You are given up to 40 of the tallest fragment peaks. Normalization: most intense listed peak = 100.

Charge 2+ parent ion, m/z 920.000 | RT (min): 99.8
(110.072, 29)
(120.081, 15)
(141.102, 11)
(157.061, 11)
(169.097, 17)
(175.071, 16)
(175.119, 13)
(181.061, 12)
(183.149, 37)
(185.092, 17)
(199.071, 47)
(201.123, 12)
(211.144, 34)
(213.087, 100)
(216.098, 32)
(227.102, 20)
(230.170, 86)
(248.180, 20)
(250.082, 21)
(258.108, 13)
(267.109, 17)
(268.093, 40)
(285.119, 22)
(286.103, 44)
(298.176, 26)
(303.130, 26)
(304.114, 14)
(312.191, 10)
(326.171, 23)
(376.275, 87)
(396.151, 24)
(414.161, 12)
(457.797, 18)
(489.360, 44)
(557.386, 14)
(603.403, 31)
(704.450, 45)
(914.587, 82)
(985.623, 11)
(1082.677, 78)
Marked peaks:
y1: 376.275
y2: 489.360
y3: 603.403
y4: 704.450
y6: 914.587
y7: 985.623
y8: 1082.677
b3: 304.114
b2-H2O: 199.071
b3-H2O: 286.103
b4-H2O: 414.161
internal PA-CO: 141.102
internal SS-H2O: 157.061
internal PA: 169.097
internal SS: 175.071
internal IP-CO: 183.149
internal PD-CO: 185.092
internal IP: 211.144
internal PD: 213.087
internal SQ: 216.098
internal SSQ-H2O: 285.119
internal SSQ: 303.130
internal PLT: 312.191
internal PDI: 326.171
intact tag: 230.170
Proposed peptide: [Acetyl]-SSSQPDIPAPLTNLK[TMT6plex]
Probability correct: 99%
Next best: -
Molecular formula: C78[13C]4H136N19[15N]O27
Bonds covered: 8 of 14
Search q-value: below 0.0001
Residues whose order the peaks leave open: S1-S3, Q4-I7, P10-L11

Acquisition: Source organism: Equus caballus. The sample: strain: Thoroughbred; material: gluteus medius muscle; mixed groups: 5 RER-susceptible and 5 control horses in one TMT11 multiplex. Protein cleavage by trypsin. The data come from Q Exactive HF.